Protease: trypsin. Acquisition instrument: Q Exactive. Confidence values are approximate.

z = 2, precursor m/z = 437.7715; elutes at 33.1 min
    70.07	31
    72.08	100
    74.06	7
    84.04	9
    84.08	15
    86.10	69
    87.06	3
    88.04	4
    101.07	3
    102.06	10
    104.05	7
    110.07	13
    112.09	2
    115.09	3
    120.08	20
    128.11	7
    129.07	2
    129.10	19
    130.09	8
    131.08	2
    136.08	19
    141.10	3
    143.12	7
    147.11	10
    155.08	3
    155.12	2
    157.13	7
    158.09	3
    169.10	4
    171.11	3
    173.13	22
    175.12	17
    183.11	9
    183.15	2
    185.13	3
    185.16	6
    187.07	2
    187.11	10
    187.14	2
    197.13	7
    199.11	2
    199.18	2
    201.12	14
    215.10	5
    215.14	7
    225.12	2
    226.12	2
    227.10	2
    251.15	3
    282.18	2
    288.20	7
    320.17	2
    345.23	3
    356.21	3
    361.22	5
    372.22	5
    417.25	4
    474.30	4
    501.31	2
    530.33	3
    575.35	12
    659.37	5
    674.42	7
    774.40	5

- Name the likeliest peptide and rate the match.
  VTVTIVSR
Certainty: 99%

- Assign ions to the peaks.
  imm V 72.08, imm T 74.06, imm L/I 86.10, imm R-NH3 112.09, y1-NH3 158.09, internal VS-H2O 169.10, a2 173.13, y1 175.12, b2-H2O 183.11, internal VS 187.11, internal TI-CO 187.14, internal TI-H2O 197.13, b2 201.12, internal TI 215.14, b3-H2O 282.18, y3 361.22, y4 474.30, y5 575.35, y6 674.42